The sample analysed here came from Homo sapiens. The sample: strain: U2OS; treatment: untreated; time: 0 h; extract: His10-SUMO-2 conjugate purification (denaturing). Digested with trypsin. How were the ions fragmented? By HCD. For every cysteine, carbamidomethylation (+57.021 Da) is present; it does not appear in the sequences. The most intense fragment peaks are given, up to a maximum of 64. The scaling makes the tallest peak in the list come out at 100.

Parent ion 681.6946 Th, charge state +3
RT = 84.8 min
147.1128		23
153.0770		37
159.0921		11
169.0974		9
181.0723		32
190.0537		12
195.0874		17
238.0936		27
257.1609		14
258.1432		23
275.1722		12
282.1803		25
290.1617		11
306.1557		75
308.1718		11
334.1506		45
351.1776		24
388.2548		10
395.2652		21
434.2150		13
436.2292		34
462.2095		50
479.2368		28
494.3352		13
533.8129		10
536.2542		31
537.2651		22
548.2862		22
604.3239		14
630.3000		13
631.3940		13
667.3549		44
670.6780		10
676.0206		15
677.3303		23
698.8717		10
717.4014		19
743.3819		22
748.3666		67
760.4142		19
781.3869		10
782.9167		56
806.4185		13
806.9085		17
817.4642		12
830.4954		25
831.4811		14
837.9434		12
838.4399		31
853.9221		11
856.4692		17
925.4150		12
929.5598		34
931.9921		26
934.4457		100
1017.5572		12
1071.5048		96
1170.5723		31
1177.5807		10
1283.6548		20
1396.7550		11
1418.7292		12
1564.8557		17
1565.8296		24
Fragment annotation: {"147.1128": "y1", "275.1722": "y2", "388.2548": "y3", "548.2862": "y4", "677.3303": "y5", "748.3666": "y6", "934.4457": "y7", "1071.5048": "y8", "536.2542": "y8^2+", "1170.5723": "y9", "1283.6548": "y10", "1396.7550": "y11", "698.8717": "y11^2+", "782.9167": "y13^2+", "931.9921": "y16^2+", "181.0723": "b1", "238.0936": "b2", "351.1776": "b3", "479.2368": "b4", "760.4142": "b7", "257.1609": "y2-H2O", "258.1432": "y2-NH3", "837.9434": "y14-H2O^2+", "838.4399": "y14-NH3^2+", "462.2095": "b4-NH3", "630.3000": "b6-NH3", "743.3819": "b7-NH3", "856.4692": "b8-NH3", "153.0770": "a1", "676.0206": "precursor-NH3^3+", "169.0974": "internal PA", "282.1803": "internal PAL", "395.2652": "internal PALL", "494.3352": "internal PALLV", "631.3940": "internal PALLVH", "159.0921": "immonium W"}
Rank 1: [Carbamyl]-HGLQPALLVHWAECLQK (99%)
PTMs: carbamylation on the N-terminus
Precursor mass error: +4.9 ppm
Share of listed intensity explained: 64%
Organism: Homo sapiens
Neutral mass: 2042.062 Da